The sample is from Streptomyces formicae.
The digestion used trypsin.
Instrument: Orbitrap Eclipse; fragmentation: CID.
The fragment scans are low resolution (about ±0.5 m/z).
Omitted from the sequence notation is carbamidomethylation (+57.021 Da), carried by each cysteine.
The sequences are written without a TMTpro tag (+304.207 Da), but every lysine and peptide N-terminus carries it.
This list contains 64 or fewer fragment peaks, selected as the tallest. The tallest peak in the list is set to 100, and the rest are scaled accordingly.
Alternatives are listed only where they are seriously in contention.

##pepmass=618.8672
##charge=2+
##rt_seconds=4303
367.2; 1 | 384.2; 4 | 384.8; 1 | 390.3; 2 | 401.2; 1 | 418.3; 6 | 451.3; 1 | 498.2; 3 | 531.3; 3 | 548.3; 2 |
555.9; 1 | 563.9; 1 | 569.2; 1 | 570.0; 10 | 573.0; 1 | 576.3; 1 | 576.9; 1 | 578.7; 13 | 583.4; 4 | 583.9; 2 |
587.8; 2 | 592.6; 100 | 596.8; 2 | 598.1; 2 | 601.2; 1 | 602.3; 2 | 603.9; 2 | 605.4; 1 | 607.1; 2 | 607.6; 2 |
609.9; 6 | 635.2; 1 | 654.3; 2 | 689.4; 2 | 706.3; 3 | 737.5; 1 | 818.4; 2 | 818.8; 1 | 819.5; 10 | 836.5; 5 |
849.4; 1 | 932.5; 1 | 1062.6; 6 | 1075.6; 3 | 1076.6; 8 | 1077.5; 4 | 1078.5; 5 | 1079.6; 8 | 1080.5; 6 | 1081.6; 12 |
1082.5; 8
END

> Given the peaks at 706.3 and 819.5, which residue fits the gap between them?
The gap amounts to 113.2; the matching residue is leucine or isoleucine (L/I) at residue mass 113.1.

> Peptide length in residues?
Residue count: 8.

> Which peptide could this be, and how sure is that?
IIASFPER
Match probability: 0.99
Not ruled out: n/a

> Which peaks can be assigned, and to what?
819.5 -> y7, 609.9 -> precursor-H2O^2+, 418.3 -> b1, 1062.6 -> b7, 836.5 -> b5, 384.2 -> y3-NH3, 706.3 -> y6, 689.4 -> b4, 818.4 -> b5-H2O, 390.3 -> a1

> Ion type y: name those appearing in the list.
y6 and y7.

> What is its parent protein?
Isocitrate dehydrogenase [NADP] (KY5_1371c, A0A291Q3V9), residues 48 to 55.

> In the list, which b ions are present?
b1, b4, b5 and b7.